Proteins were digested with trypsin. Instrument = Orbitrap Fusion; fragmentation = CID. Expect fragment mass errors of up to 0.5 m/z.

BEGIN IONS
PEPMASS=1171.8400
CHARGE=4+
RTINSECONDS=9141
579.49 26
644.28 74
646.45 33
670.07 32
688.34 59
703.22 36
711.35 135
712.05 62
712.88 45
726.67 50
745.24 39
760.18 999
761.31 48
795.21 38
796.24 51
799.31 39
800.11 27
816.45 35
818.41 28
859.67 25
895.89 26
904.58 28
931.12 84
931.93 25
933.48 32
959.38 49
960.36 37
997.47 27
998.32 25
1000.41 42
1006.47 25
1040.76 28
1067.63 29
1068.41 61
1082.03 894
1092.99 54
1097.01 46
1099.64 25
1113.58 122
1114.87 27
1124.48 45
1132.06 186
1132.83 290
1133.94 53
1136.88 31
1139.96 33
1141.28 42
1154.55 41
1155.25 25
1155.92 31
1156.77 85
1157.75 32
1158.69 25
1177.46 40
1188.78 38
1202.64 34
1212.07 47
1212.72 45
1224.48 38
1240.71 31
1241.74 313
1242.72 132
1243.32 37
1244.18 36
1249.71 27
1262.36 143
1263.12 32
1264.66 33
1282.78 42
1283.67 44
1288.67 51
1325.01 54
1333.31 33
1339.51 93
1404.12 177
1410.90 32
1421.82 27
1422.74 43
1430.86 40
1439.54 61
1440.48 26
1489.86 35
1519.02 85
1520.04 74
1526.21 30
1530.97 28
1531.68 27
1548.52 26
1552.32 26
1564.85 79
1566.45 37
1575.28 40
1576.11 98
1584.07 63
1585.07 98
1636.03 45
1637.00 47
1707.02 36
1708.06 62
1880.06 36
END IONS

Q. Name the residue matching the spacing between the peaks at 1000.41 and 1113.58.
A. The observed gap, 113.17, agrees with the residue mass of leucine or isoleucine (L/I), 113.08.

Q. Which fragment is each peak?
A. 688.34 y4; 816.45 y5; 1156.77 y8; 1421.82 y11; 711.35 y11^2; 1519.02 y12; 760.18 y12^2; 1082.03 y18^2; 1132.06 y19^2; 1188.78 y20^2; 1339.51 y23^2; 1404.12 y24^2; 1489.86 y26^2; 1000.41 b7; 1113.58 b8; 1241.74 b9; 1564.85 b12; 1636.03 b13; 1707.02 b14; 1262.36 b22^2; 1157.75 y8 iso1; 1242.72 b9 iso1; 1520.04 y12 iso1; 1637.00 b13 iso1

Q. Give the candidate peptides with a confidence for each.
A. [+229.1629]-NAPDDEELQPLLAATAEDDALTPAQFEAPPPAPQDQPSQK[+229.1629] (firm, 99%)